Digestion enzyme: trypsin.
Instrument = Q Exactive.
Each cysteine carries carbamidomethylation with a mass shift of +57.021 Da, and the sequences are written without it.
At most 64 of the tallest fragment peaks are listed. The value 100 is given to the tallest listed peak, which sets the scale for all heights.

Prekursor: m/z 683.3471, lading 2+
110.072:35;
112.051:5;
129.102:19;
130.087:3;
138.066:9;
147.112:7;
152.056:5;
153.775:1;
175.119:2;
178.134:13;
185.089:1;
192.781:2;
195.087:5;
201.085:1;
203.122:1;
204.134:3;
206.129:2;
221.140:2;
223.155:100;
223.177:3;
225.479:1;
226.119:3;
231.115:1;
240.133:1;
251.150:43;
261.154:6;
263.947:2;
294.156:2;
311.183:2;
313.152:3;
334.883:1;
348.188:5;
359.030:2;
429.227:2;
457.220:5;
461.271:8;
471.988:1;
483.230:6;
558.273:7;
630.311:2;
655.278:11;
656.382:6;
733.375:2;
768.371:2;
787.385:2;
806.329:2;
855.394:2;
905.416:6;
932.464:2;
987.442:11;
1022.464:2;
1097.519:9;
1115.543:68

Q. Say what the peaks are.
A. 147.112 y1, 204.134 y2, 261.154 y3, 348.188 y4, 461.271 y5, 1115.543 y12, 558.273 y12²⁺, 251.150 b2, 733.375 b7, 905.416 b9, 129.102 y1-H2O, 130.087 y1-NH3, 1097.519 y12-H2O, 223.155 a2, 311.183 int PGR, 483.230 int PGRGD, 110.072 immonium H

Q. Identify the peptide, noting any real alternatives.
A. {"HIPGRGDGDISGGK": 0.99}

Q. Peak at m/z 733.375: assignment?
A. Peak at m/z 733.375, assigned b7: the first 7 residues (HIPGRGD), charge 1+.

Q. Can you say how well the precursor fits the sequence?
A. The theoretical value, m/z 683.3471, yields a relative error of 0.0 ppm.